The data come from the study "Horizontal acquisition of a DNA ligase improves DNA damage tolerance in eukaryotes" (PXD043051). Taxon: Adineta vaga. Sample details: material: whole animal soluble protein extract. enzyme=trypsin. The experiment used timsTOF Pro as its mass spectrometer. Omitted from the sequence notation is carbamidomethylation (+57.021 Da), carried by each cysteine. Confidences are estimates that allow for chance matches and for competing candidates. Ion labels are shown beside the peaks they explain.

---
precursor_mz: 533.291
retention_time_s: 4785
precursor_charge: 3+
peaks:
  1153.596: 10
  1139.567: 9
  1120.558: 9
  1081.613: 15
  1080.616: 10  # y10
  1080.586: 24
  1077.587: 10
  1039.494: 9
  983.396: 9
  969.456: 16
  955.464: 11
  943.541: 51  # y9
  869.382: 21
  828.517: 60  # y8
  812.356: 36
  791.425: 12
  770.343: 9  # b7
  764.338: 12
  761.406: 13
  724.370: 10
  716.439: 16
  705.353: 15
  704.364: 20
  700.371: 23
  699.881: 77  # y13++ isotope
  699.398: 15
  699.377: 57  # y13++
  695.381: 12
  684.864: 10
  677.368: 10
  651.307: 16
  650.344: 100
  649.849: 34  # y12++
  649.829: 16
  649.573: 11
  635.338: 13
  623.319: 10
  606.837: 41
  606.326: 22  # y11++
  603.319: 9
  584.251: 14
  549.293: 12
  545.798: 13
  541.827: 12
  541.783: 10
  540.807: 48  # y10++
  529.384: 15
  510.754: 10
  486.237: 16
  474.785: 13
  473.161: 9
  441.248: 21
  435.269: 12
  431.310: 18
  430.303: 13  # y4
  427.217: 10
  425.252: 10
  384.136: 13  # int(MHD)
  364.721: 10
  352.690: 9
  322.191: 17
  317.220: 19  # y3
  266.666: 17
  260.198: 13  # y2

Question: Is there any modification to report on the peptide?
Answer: No, none to report.

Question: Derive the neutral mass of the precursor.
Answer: Computed: 1596.851 Da. Method: (m/z − 1.00728) × 3.

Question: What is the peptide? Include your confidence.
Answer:
1) SLVSMHDLEGVLGLK, probability 0.99

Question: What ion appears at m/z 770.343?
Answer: The ion b7 accounts for m/z 770.343: the first 7 residues (SLVSMHD), charge 1+.